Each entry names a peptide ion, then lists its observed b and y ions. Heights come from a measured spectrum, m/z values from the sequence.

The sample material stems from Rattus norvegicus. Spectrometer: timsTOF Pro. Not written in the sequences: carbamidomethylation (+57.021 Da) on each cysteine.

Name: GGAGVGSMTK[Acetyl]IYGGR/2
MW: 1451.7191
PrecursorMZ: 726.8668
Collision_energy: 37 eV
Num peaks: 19
232.140 648 y2
243.109 364 b4
289.162 999 y3
342.177 390 b5
399.199 457 b6
452.225 734 y4
486.231 278 b7
565.309 596 y5
718.319 298 b9
735.415 953 y6
836.462 748 y7
888.424 522 b10
967.503 291 y8
1001.508 60 b11
1054.535 278 y9
1111.556 681 y10
1210.625 251 y11
1221.593 139 b13
1267.646 258 y12

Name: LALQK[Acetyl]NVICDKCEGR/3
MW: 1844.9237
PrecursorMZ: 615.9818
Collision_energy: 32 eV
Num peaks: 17
382.671 408 y6^2
462.687 542 y7^2
519.229 376 y8^2
521.214 295 y4
568.763 354 y9^2
625.784 999 y10^2
649.309 75 y5
710.420 134 b6
710.837 623 y11^2
764.336 107 y6
774.867 628 y12^2
809.488 403 b7
831.409 424 y13^2
866.927 274 y14^2
1037.450 220 y8
1136.519 220 y9
1250.562 226 y10

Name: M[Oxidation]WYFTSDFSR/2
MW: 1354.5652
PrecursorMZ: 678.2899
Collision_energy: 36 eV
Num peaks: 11
334.122 116 b2
409.219 424 y3
497.185 201 b3
524.246 208 y4
611.278 231 y5
644.254 340 b4
712.326 270 y6
745.301 204 b5
859.394 999 y7
1022.458 340 y8
1208.537 235 y9

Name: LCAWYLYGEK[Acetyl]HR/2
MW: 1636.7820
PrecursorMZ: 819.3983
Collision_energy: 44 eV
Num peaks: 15
274.122 243 b2
345.159 907 b3
482.283 393 y3
531.238 433 b4
611.326 595 y4
668.347 531 y5
694.302 115 b5
807.386 202 b6
831.411 779 y6
944.495 999 y7
970.449 335 b7
1107.558 560 y8
1156.513 312 b9
1293.637 219 y9
1364.675 306 y10

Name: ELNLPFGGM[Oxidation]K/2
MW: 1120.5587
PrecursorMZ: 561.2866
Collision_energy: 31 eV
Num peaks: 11
243.134 278 b2
294.148 345 y2
357.177 278 b3
408.191 339 y4
470.261 85 b4
555.260 230 y5
652.312 999 y6
714.382 484 b6
765.396 210 y7
879.439 250 y8
992.523 135 y9

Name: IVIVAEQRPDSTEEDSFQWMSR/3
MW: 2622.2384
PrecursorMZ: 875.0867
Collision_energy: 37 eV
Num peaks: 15
326.244 792 b3
393.191 641 y3
425.312 603 b4
579.271 519 y4
707.329 189 y5
719.880 481 b13^2
841.915 594 b15^2
941.430 452 y7
999.934 547 y16^2
1056.457 754 y8
1099.974 999 y18^2
1149.508 509 y19^2
1185.499 603 y9
1206.050 603 y20^2
1617.649 311 y13

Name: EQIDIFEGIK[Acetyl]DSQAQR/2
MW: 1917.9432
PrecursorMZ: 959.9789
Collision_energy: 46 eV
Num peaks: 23
258.108 564 b2
303.178 285 y2
371.193 378 b3
374.215 346 y3
486.219 624 b4
502.273 300 y4
589.305 460 y5
599.304 803 b5
704.332 903 y6
746.372 421 b6
874.438 500 y7
875.415 596 b7
932.436 171 b8
987.522 521 y8
1044.543 999 y9
1045.520 175 b9
1173.586 210 y10
1215.626 143 b10
1320.654 578 y11
1330.652 89 b11
1433.738 214 y12
1548.765 36 y13
1661.849 78 y14

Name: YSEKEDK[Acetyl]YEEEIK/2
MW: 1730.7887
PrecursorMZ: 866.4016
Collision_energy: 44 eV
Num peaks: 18
260.197 445 y2
380.145 999 b3
389.239 654 y3
508.240 618 b4
518.282 427 y4
637.283 581 b5
647.325 418 y5
752.310 627 b6
810.388 445 y6
922.415 345 b7
980.494 554 y7
1085.479 518 b8
1095.521 536 y8
1214.521 200 b9
1224.563 409 y9
1343.564 400 b10
1352.658 263 y10
1472.606 336 b11

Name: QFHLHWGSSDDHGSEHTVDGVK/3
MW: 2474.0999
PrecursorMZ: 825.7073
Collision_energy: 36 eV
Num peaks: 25
303.203 593 y3
413.193 609 b3
418.230 690 y4
526.277 999 b4
583.283 601 y11^2
618.346 609 y6
640.797 918 y12^2
663.336 666 b5
698.310 747 y13^2
724.311 398 b12^2
755.405 520 y7
813.853 447 y16^2
849.415 382 b6
884.447 552 y8
906.893 495 y17^2
971.479 219 y9
975.422 439 y18^2
979.912 641 b17^2
1028.501 187 y10
1029.446 439 b18^2
1031.964 983 y19^2
1086.960 300 b19^2
1100.494 430 y20^2
1165.005 382 b21^2
1310.555 171 b11

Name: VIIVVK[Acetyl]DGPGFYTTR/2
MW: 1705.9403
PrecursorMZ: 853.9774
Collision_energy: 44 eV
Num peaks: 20
213.160 306 b2
276.167 141 y2
326.244 810 b3
377.214 290 y3
425.312 713 b4
524.381 983 b5
540.278 801 y4
687.346 149 y5
694.486 330 b6
744.367 165 y6
809.513 455 b7
841.420 524 y7
866.535 121 b8
898.442 999 y8
1013.469 359 y9
1020.609 181 b10
1183.574 443 y10
1282.643 181 y11
1381.711 230 y12
1494.795 40 y13